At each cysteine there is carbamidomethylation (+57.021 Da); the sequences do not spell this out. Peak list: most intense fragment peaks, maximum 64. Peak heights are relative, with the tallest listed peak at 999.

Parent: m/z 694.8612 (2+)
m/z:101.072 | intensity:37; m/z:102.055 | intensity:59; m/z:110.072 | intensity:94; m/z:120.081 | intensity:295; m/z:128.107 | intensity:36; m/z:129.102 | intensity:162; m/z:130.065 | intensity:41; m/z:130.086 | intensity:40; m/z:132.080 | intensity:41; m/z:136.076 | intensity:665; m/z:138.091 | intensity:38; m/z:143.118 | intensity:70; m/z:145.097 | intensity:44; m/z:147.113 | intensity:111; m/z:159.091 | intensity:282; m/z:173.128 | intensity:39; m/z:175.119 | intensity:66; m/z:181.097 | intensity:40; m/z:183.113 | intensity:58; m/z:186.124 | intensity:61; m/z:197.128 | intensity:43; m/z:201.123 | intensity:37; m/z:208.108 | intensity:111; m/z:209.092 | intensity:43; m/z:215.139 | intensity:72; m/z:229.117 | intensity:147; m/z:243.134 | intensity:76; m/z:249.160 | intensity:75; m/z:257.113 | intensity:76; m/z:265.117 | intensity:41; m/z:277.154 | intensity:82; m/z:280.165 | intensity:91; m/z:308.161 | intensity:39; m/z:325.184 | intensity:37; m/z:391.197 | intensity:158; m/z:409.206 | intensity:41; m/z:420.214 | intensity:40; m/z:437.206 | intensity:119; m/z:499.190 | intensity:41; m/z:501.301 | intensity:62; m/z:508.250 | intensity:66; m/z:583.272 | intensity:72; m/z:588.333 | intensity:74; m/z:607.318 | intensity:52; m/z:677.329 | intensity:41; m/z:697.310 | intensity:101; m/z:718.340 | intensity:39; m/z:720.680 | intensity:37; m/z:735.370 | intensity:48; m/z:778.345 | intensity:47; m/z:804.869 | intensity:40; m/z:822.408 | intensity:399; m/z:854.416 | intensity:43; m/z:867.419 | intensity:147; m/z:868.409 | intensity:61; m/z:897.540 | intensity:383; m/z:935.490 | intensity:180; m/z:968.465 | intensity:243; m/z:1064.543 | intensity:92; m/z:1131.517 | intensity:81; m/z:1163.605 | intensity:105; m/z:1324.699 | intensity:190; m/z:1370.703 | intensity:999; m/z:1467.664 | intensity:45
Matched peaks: 822.408 [y7], 120.081 [immonium F], 935.490 [y8], 437.206 [b4-NH3], 208.108 [b2-H2O], 1163.605 [y10], 1064.543 [y9], 175.119 [y1], 508.250 [y4], 102.055 [immonium E], 607.318 [y5], 735.370 [y6], 209.092 [b2-NH3], 308.161 [b3-NH3], 718.340 [y6-NH3], 101.072 [a1], 325.184 [b3]
Suggested sequence: QPVELSQVFS[Formyl]AR
Conf.: good, 85%
Other contenders: other [speculative, 15%]
Modifications: formylation on S10 | Error: -1.2 ppm | Explained intensity: 24% | Protein match: Aminopeptidase (SAMN05444388_101787, A0A1M6Q3V5) | Residues: 85-96 | Species: Flavobacterium johnsoniae | Precursor neutral mass: 1387.708 Da

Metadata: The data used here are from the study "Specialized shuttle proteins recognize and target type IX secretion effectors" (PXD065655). Sample species: Flavobacterium johnsoniae. Protein cleavage by trypsin. These spectra were measured on Q Exactive Plus. The software merged each recognised isotope cluster into one peak at charge 1.